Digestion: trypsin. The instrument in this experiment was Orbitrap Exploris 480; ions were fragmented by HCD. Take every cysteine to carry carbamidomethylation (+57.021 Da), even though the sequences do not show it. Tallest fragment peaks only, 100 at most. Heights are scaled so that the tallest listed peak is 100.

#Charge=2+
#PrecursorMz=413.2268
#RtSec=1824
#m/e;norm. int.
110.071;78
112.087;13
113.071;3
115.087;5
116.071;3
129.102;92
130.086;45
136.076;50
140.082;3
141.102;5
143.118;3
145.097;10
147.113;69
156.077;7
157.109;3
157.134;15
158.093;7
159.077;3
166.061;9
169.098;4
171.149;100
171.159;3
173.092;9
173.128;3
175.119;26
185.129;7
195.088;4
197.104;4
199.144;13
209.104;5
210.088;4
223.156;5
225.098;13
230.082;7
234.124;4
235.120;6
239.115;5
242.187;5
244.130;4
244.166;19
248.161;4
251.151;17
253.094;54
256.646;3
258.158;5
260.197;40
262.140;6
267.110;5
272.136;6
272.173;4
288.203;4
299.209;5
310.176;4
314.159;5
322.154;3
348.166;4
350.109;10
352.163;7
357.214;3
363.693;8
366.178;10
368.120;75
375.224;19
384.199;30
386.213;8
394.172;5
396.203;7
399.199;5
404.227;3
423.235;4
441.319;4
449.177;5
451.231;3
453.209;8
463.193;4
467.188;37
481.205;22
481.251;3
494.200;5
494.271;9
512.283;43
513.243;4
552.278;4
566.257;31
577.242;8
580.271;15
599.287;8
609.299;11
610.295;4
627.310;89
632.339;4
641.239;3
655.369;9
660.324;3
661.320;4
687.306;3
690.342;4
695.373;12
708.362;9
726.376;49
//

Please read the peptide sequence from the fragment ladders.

For the precursor at m/z 413.2268 in charge state 2+, the neutral mass is 824.439 Da.

y fragments, read from the C-terminus, starting with one water and one proton (19.018):
y1 147.113: +128.095 = K
y2 260.197: +113.084 = L/I
y3 375.224: +115.027 = D
y4 512.283: +137.059 = H
y5 627.310: +115.027 = D
y6 726.376: +99.066 = V
MH+ - last y ion: 99.07 = V

We read the b series from the N-terminus, starting from a proton (1.007):
b2 199.144: +198.137 = tentatively V + V
b4 451.231: +252.087 = a gap that fits D + H (order open)
b5 566.257: +115.026 = D
Gap between the last b ion and the whole peptide (MH+, less water): 241.18 = a gap that fits K + L/I (order open)

The spectrum matches VVDHDLK, whose calculated mass is 824.439 Da. Note that the steps do not separate L from I.

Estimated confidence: 99%
Fragment ions: 147.113 -> y1, 260.197 -> y2, 375.224 -> y3, 512.283 -> y4, 256.646 -> y4 2+, 627.310 -> y5, 314.159 -> y5 2+, 726.376 -> y6, 363.693 -> y6 2+, 199.144 -> b2, 451.231 -> b4, 566.257 -> b5, 129.102 -> y1-H2O, 130.086 -> y1-NH3, 242.187 -> y2-H2O, 357.214 -> y3-H2O, 494.271 -> y4-H2O, 609.299 -> y5-H2O, 708.362 -> y6-H2O, 171.149 -> a2, 423.235 -> a4, 225.098 -> DH-CO internal, 253.094 -> DH internal, 352.163 -> VDH internal, 366.178 -> HDL internal, 368.120 -> DHD internal, 467.188 -> VDHD internal, 481.205 -> DHDL internal, 110.071 -> H immonium